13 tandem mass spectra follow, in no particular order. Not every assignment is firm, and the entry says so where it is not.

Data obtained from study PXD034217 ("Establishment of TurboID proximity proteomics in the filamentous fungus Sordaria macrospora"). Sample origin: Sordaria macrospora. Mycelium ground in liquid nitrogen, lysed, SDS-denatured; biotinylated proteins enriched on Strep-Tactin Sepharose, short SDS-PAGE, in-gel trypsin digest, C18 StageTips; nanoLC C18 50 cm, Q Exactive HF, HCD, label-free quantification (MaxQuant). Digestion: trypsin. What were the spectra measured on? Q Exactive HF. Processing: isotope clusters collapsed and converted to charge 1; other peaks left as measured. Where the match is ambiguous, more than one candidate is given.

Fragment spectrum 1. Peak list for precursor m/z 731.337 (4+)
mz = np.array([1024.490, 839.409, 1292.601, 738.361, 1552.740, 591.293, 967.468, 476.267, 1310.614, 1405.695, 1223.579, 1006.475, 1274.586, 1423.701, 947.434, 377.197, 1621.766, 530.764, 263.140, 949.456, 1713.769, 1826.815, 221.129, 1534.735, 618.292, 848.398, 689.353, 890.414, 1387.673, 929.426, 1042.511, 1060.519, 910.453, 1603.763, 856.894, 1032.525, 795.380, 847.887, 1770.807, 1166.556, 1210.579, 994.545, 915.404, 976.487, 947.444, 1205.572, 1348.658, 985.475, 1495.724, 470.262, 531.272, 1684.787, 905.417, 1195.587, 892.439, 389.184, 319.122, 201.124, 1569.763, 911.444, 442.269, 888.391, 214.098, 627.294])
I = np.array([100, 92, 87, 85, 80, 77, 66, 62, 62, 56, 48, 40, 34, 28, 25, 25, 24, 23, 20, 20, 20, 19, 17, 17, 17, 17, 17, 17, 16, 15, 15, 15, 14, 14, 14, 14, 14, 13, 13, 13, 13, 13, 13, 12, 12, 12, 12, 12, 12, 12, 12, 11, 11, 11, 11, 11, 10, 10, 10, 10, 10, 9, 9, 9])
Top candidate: ETSHALH(cam)NLYSLEC(cam)WGGATFDVAMR
Match probability: 30%
Competing matches: ETSH(cam)ALHNLYSLEC(cam)WGGATFDVAMR (confidence 25%); E(cam)TSHALHNLYSLEC(cam)WGGATFDVAMR (confidence 15%)
Matched peaks, assuming the first: 201.12 = SL internal, 377.20 = y3, 476.27 = y4, 530.76 = b9^2+, 591.29 = y5, 738.36 = y6, 839.41 = y7, 847.89 = b14-H2O^2+, 856.89 = b14^2+, 892.44 = y8-H2O, 910.45 = y8, 929.43 = b8-H2O, 947.43 = b8, 949.46 = y9-H2O, 967.47 = y9, 1006.48 = y10-H2O, 1024.49 = y10, 1032.53 = a9, 1042.51 = b9-H2O, 1060.52 = b9, 1195.59 = a10, 1205.57 = b10-H2O, 1210.58 = y11, 1223.58 = b10, 1292.60 = b11-H2O, 1310.61 = b11, 1405.70 = b12-H2O, 1423.70 = b12, 1534.74 = b13-H2O, 1552.74 = b13

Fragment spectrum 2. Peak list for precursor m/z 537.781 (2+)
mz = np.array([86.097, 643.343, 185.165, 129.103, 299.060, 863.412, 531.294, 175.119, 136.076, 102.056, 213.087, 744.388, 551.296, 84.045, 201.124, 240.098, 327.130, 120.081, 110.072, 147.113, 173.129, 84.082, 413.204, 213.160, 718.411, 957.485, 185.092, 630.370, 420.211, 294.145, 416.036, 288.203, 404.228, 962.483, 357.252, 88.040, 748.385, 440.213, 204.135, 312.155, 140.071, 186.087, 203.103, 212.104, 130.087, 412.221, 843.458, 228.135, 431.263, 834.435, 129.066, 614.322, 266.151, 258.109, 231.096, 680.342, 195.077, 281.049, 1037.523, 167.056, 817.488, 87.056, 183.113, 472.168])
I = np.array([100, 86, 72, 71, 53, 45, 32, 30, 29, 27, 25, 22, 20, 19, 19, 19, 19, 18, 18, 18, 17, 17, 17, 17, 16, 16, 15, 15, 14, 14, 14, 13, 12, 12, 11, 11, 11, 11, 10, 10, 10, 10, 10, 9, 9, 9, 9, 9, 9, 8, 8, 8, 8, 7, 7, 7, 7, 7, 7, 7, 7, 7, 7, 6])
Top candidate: ETVTPDNIGK with an M+1 precursor
Match probability: 99%
Matched peaks: 84.05 = Imm-E-H2O, 84.08 = Imm-K-NH3, 86.10 = Imm-L/I, 87.06 = Imm-N, 88.04 = Imm-D, 102.06 = a1, 129.10 = y1-H2O, 130.09 = y1-NH3, 147.11 = y1, 203.10 = a2, 204.14 = y2, 213.09 = b2-H2O, 231.10 = b2, 312.16 = b3-H2O, 327.13 = PDN internal, 413.20 = b4-H2O, 431.26 = y4, 440.21 = PDNI internal, 643.34 = y6, 744.39 = y7, 843.46 = y8

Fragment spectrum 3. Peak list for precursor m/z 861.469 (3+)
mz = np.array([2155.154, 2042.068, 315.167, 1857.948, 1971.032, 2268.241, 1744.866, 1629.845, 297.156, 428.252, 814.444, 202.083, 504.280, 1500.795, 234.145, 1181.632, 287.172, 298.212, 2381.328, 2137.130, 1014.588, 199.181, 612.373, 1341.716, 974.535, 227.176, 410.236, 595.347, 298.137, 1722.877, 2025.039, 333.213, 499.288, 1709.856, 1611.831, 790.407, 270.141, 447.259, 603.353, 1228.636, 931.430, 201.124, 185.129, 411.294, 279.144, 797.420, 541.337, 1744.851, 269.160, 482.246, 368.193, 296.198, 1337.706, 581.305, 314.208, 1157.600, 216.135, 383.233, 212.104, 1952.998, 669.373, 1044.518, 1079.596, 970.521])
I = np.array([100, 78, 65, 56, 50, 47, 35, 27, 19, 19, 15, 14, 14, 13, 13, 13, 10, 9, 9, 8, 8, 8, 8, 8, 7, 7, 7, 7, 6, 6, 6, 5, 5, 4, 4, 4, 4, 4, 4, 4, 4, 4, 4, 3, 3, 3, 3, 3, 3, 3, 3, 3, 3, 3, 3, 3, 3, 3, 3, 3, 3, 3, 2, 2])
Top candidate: NSLILAILDEYRPNK(fo)PNVGNVSK
Match probability: 90%
Matched peaks: 185.13 = LA internal, 199.18 = LI-CO internal, 201.12 = SL internal, 202.08 = b2, 212.10 = PN internal, 216.14 = y2-H2O, 227.18 = LI internal, 234.15 = y2, 287.17 = a3, 296.20 = SLI-H2O internal, 297.16 = b3-H2O, 298.14 = b3-NH3, 298.21 = ILA internal, 314.21 = SLI internal, 315.17 = b3, 333.21 = y3, 368.19 = PNK(fo) internal, 410.24 = b4-H2O, 411.29 = LILA internal, 428.25 = b4, 447.26 = y4, 504.28 = y5, 541.34 = b5, 581.31 = PNVGNV internal, 595.35 = b6-NH3, 603.35 = y6, 612.37 = b6, 669.37 = y12^2+, 797.42 = y8-NH3, 814.44 = y8, 1181.63 = y11, 1500.80 = y13, 1611.83 = y14-H2O, 1629.85 = y14, 1744.87 = y15, 1857.95 = y16, 1971.03 = y17, 2025.04 = y18-NH3, 2042.07 = y18, 2137.13 = y19-H2O, 2155.15 = y19, 2268.24 = y20, 2381.33 = y21

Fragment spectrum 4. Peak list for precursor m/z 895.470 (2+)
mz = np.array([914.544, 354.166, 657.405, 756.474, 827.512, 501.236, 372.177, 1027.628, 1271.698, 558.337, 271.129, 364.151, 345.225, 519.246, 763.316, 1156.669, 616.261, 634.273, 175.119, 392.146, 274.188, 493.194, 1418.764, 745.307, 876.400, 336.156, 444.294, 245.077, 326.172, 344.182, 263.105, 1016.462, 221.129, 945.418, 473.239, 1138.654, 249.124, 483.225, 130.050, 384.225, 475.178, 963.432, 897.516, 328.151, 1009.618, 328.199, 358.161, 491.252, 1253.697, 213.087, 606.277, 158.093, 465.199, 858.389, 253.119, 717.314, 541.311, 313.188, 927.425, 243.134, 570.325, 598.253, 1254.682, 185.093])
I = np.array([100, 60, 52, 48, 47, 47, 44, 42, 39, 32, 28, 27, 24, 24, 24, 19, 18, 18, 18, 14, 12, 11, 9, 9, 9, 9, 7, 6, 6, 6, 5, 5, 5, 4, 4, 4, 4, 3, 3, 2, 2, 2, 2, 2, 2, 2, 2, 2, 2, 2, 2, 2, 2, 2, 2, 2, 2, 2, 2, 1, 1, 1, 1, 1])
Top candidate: (fo)-LETFDELSAVVNVAVR
Match probability: 90%
Matched peaks: 158.09 = y1-NH3, 175.12 = y1, 221.13 = TF-CO internal, 243.13 = a2, 245.08 = DE internal, 249.12 = TF internal, 253.12 = b2-H2O, 263.11 = FD internal, 271.13 = b2, 274.19 = y2, 313.19 = VVN internal, 328.20 = y3-NH3, 344.18 = a3, 345.23 = y3, 354.17 = b3-H2O, 358.16 = DEL internal, 364.15 = TFD internal, 372.18 = b3, 384.23 = AVVN internal, 392.15 = FDE internal, 444.29 = y4, 491.25 = a4, 493.19 = ETFD internal, 501.24 = b4-H2O, 519.25 = b4, 541.31 = y5-NH3, 558.34 = y5, 570.33 = y11-NH3^2+, 606.28 = a5, 616.26 = b5-H2O, 634.27 = b5, 657.41 = y6, 745.31 = b6-H2O, 756.47 = y7, 763.32 = b6, 827.51 = y8, 858.39 = b7-H2O, 876.40 = b7, 897.52 = y9-NH3, 914.54 = y9, 945.42 = b8-H2O, 963.43 = b8, 1009.62 = y10-H2O, 1016.46 = b9-H2O, 1027.63 = y10, 1138.65 = y11-H2O, 1156.67 = y11, 1253.70 = y12-H2O, 1254.68 = y12-NH3, 1271.70 = y12, 1418.76 = y13

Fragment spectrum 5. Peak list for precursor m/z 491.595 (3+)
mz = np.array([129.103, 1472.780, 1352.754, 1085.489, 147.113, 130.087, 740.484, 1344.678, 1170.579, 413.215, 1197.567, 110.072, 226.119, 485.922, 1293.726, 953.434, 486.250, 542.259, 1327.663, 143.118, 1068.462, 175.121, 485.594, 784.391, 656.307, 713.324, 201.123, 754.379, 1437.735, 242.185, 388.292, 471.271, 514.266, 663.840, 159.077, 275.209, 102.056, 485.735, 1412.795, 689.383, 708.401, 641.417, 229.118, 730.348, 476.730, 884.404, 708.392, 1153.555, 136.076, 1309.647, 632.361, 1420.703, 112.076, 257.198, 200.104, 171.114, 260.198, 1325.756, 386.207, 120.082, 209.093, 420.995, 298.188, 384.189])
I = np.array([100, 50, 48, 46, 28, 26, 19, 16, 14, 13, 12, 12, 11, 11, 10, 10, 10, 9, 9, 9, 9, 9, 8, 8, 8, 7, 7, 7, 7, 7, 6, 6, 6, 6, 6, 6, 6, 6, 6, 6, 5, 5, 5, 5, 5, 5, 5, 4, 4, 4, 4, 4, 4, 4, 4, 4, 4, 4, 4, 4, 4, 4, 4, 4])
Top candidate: ISNAQNQEEALKK
Match probability: 99%
Matched peaks: 102.06 = Imm-E, 129.10 = y1-H2O, 130.09 = y1-NH3, 147.11 = y1, 201.12 = b2, 257.20 = y2-H2O, 275.21 = y2, 386.21 = b4, 388.29 = y3, 485.59 = p-H2O^3+, 485.92 = p-NH3^3+, 514.27 = b5, 663.84 = b12^2+, 1068.46 = b10-NH3, 1085.49 = b10, 1309.65 = b12-NH3, 1472.78 = p

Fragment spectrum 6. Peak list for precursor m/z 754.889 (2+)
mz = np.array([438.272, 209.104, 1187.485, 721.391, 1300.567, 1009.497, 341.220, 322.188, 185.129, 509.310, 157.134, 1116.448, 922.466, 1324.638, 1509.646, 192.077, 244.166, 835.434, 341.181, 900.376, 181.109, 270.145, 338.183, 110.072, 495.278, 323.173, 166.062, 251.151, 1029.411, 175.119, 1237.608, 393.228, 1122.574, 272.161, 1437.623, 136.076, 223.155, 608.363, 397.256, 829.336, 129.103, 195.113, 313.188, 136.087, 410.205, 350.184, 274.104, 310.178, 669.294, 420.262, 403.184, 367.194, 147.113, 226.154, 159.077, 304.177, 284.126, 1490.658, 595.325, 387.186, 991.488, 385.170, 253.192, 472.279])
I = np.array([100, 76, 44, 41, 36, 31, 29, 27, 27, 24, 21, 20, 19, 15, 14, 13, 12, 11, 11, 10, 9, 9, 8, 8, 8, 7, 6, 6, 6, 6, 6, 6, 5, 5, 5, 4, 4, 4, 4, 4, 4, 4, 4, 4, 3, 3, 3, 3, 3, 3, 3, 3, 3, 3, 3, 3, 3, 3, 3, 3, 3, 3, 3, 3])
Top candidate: IASS(fo)LSSNPDAPPPK
Match probability: 90%
Matched peaks: 129.10 = y1-H2O, 147.11 = y1, 157.13 = a2, 159.08 = AS internal, 185.13 = b2, 195.11 = PP internal, 226.15 = y2-H2O, 244.17 = y2, 272.16 = b3, 274.10 = ASS(fo) internal, 284.13 = PDA internal, 341.22 = y3, 387.19 = b4, 403.18 = SS(fo)LS internal, 420.26 = y4-H2O, 438.27 = y4, 509.31 = y5, 721.39 = y7, 835.43 = y8, 922.47 = y9, 991.49 = y10-H2O, 1009.50 = y10, 1122.57 = y11, 1237.61 = y12, 1324.64 = y13

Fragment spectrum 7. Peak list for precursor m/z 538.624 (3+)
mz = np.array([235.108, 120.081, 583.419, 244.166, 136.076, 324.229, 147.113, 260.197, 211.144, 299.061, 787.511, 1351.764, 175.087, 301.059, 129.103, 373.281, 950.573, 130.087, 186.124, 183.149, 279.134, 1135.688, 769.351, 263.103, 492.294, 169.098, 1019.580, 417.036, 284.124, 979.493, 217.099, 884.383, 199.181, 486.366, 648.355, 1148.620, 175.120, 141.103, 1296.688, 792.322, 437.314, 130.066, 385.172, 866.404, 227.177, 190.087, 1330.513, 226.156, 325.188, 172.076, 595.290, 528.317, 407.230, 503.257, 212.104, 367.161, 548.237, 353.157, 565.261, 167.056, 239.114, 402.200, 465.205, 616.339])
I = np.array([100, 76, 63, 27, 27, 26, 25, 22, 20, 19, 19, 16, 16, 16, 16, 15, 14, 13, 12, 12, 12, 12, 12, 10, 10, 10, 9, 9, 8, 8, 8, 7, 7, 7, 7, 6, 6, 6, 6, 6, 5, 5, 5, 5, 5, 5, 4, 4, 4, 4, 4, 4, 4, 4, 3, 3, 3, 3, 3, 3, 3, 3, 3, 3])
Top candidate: DFTDK(cam)YGFPIIIK
Match probability: 50%
Competing matches: DFTD(cam)KYGFPIIIK (confidence 20%)
Matched peaks, assuming the first: 120.08 = Imm-F, 129.10 = y1-H2O, 130.09 = y1-NH3, 136.08 = Imm-Y, 147.11 = y1, 183.15 = PI-CO internal, 199.18 = II-CO internal, 211.14 = PI internal, 227.18 = II internal, 235.11 = a2, 260.20 = y2, 263.10 = b2, 324.23 = PII internal, 373.28 = y3, 402.20 = TDK(cam) internal, 437.31 = PIII internal, 486.37 = y4, 565.26 = TDK(cam)Y internal, 583.42 = y5, 787.51 = y7, 884.38 = b7, 950.57 = y8, 1135.69 = y9, 1351.76 = y11

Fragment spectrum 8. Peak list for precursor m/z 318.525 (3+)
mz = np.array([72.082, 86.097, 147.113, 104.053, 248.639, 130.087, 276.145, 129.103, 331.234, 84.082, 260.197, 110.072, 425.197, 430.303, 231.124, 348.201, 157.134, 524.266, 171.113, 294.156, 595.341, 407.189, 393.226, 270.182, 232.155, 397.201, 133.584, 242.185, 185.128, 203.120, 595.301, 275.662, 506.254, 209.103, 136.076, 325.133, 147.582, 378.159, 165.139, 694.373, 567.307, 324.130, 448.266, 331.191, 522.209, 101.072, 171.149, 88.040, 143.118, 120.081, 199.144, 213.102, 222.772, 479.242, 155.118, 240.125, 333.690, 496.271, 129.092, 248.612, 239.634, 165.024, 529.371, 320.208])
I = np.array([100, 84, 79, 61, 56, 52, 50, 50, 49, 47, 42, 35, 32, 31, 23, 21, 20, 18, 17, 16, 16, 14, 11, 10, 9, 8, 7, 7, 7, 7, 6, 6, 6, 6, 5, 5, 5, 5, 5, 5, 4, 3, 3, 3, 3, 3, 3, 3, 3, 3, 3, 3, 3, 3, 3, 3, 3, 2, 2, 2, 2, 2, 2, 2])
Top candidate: (fo)-KHMVVALK
Match probability: 55%
Competing matches: K(fo)HMVVALK (confidence 30%)
Matched peaks, assuming the first: 72.08 = Imm-V, 84.08 = Imm-K-NH3, 86.10 = Imm-L/I, 104.05 = Imm-M, 110.07 = Imm-H, 129.10 = a1, 130.09 = y1-NH3, 143.12 = VA-CO internal, 147.11 = y1, 147.58 = b2^2+, 157.13 = AL-CO internal, 171.11 = VA internal, 171.15 = VV-CO internal, 185.13 = AL internal, 199.14 = VV internal, 213.10 = b3^2+, 242.19 = y2-H2O, 260.20 = y2, 270.18 = VVA internal, 276.15 = b2-H2O, 294.16 = b2, 331.23 = y3, 397.20 = a3, 407.19 = b3-H2O, 425.20 = b3, 430.30 = y4, 496.27 = a4, 506.25 = b4-H2O, 524.27 = b4, 529.37 = y5, 694.37 = b6

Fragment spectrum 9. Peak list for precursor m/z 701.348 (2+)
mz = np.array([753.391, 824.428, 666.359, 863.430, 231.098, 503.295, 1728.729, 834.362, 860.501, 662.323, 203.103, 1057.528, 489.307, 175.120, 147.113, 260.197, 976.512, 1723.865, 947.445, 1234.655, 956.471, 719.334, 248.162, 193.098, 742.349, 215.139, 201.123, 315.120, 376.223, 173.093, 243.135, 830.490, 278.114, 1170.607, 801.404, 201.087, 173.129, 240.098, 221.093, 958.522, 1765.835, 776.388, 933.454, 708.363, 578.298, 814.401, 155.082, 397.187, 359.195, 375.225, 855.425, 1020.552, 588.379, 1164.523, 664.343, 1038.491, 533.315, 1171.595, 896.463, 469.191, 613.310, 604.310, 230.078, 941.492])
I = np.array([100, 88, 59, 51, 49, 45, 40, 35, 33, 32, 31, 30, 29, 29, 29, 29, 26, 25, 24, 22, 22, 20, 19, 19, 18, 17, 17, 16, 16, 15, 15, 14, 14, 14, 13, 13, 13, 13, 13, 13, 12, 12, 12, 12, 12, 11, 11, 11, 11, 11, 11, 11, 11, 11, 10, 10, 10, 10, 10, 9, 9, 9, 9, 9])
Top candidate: TELTTLEMTSFK with an M+1 precursor
Match probability: 99%
Matched peaks: 147.11 = y1, 203.10 = a2, 231.10 = b2, 613.31 = y5, 742.35 = y6, 855.43 = y7, 956.47 = y8, 1057.53 = y9, 1170.61 = y10

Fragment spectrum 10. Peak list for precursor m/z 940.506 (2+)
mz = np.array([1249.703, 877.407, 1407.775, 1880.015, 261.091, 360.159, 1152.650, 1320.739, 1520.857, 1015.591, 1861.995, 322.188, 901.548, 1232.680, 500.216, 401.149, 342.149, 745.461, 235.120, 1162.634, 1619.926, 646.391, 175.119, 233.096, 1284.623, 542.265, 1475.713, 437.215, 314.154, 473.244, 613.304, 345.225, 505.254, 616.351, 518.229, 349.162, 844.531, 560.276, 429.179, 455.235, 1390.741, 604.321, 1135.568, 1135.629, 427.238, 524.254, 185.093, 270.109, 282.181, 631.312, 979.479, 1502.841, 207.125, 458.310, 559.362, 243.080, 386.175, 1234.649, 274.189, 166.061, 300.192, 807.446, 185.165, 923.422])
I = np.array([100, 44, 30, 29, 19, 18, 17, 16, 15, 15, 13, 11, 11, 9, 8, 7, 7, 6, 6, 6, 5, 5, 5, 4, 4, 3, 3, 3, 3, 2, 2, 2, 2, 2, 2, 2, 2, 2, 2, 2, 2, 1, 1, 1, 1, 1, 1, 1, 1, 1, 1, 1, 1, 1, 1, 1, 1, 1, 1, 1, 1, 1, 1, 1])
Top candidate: EMVISAPHNGVVSTLAVR
Match probability: 99%
Matched peaks: 175.12 = y1, 207.13 = PH-CO internal, 233.10 = a2, 235.12 = PH internal, 243.08 = b2-H2O, 261.09 = b2, 274.19 = y2, 282.18 = VIS-H2O internal, 300.19 = VIS internal, 342.15 = b3-H2O, 345.23 = y3, 349.16 = PHN internal, 360.16 = b3, 455.24 = b4-H2O, 458.31 = y4, 473.24 = b4, 505.25 = PHNGV internal, 542.27 = b5-H2O, 559.36 = y5, 560.28 = b5, 604.32 = PHNGVV internal, 613.30 = b6-H2O, 616.35 = y12-H2O^2+, 631.31 = b6, 646.39 = y6, 745.46 = y7, 844.53 = y8, 901.55 = y9, 1015.59 = y10, 1135.57 = b11, 1135.63 = y11-NH3, 1152.65 = y11, 1232.68 = y12-NH3, 1249.70 = y12, 1320.74 = y13, 1390.74 = y14-NH3, 1407.78 = y14, 1502.84 = y15-H2O, 1520.86 = y15, 1619.93 = y16, 1880.02 = p

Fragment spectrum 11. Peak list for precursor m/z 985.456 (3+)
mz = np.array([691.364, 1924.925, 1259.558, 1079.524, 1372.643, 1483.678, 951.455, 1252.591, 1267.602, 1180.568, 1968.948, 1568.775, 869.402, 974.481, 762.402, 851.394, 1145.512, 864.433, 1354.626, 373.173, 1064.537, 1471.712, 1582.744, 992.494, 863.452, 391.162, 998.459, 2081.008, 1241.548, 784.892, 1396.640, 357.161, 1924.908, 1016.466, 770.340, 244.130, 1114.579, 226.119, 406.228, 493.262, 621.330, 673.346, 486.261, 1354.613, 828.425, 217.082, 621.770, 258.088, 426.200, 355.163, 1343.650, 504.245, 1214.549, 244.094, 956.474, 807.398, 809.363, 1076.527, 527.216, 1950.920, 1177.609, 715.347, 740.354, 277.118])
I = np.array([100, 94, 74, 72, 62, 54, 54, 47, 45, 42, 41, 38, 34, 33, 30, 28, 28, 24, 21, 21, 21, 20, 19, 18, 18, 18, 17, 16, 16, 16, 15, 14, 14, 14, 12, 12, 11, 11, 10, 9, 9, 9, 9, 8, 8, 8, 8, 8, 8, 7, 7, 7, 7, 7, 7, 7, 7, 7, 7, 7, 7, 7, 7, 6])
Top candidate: EGDDKPQVFENIVSESTST(fo)TAPTSSATK
Match probability: 85%
Matched peaks: 217.08 = SE internal, 226.12 = PQ internal, 244.09 = EN internal, 244.13 = DK internal, 277.12 = FE internal, 373.17 = PTSS internal, 391.16 = FEN internal, 406.23 = y4, 426.20 = b8-H2O^2+, 493.26 = y5, 504.25 = QVFE internal, 527.22 = b5-H2O, 621.77 = b11-NH3^2+, 673.35 = y7-H2O, 691.36 = y7, 715.35 = PQVFEN internal, 762.40 = y8, 770.34 = b7, 851.39 = b8-H2O, 863.45 = y9, 869.40 = b8, 974.48 = y10-H2O, 992.49 = y10, 998.46 = b9-H2O, 1016.47 = b9, 1079.52 = y11, 1145.51 = b10, 1180.57 = y12, 1241.55 = b11-H2O, 1259.56 = b11, 1267.60 = y13, 1354.63 = b12-H2O, 1372.64 = b12, 1396.64 = y14, 1471.71 = b13, 1483.68 = y15, 1582.74 = y16

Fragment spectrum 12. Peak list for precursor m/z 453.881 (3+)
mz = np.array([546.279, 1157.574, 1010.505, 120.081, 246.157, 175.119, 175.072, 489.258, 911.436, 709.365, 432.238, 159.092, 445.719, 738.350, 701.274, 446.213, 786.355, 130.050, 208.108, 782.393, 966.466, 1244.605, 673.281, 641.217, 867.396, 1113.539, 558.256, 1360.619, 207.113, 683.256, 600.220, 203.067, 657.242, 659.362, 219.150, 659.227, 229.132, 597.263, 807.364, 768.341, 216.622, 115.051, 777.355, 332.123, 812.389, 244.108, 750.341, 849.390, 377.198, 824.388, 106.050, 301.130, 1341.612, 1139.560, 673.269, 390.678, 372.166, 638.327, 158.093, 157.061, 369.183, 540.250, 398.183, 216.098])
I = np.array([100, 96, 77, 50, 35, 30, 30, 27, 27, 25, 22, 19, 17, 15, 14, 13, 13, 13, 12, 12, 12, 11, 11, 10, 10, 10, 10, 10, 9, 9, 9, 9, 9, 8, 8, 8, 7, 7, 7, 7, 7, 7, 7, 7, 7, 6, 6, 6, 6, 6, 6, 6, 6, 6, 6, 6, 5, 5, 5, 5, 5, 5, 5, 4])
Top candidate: DSFVETLGGWAR + a sodium ion in place of a proton (+21.982 Da) (site open)
Match probability: 90%
Matched peaks: 115.05 = GG internal, 120.08 = Imm-F, 158.09 = y1-NH3, 159.09 = Imm-W, 175.07 = a2, 175.12 = y1, 203.07 = b2, 208.11 = y3-NH3^2+, 216.62 = y3^2+, 229.13 = y2-NH3, 244.11 = GW internal, 246.16 = y2, 301.13 = GGW internal, 332.12 = b3-H2O, 372.17 = GGWA internal, 432.24 = y3, 489.26 = y4, 546.28 = y5, 659.36 = y6, 673.28 = a6, 701.27 = b6, 911.44 = y8, 1010.51 = y9, 1139.56 = y10-H2O, 1157.57 = y10, 1244.61 = y11

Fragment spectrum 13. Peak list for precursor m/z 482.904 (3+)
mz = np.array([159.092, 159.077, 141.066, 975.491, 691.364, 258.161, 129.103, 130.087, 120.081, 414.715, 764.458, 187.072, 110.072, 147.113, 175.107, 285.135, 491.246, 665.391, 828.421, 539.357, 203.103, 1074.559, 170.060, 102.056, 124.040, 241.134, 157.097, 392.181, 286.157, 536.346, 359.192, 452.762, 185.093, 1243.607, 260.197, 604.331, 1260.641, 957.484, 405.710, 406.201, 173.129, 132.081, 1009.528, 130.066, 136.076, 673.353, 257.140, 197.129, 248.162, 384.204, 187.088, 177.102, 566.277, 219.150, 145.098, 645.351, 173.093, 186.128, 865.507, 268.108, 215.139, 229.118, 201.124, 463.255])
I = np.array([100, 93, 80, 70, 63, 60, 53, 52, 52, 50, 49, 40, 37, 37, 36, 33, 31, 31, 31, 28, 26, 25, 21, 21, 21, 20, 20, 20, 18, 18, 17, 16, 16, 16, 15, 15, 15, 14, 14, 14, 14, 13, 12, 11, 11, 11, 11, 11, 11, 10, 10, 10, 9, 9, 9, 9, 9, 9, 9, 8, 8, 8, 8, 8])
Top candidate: GEWVFHSIGGT(fo)TK
Match probability: 75%
Competing matches: GEWVFHSIGGTT(fo)K (confidence 10%)
Matched peaks, assuming the first: 102.06 = Imm-E, 110.07 = Imm-H, 120.08 = Imm-F, 129.10 = y1-H2O, 130.09 = y1-NH3, 147.11 = y1, 159.08 = a2, 159.09 = Imm-W, 173.13 = SI-CO internal, 187.07 = b2, 201.12 = SI internal, 248.16 = y2, 257.14 = FH-CO internal, 258.16 = WV-CO internal, 285.14 = FH internal, 286.16 = WV internal, 359.19 = y3-H2O, 384.20 = VFH internal, 405.71 = y8-H2O^2+, 406.20 = y8-NH3^2+, 414.72 = y8^2+, 491.25 = y5, 604.33 = y6, 673.35 = y7-H2O, 691.36 = y7, 828.42 = y8, 957.48 = y9-H2O, 975.49 = y9, 1074.56 = y10, 1243.61 = y11-NH3, 1260.64 = y11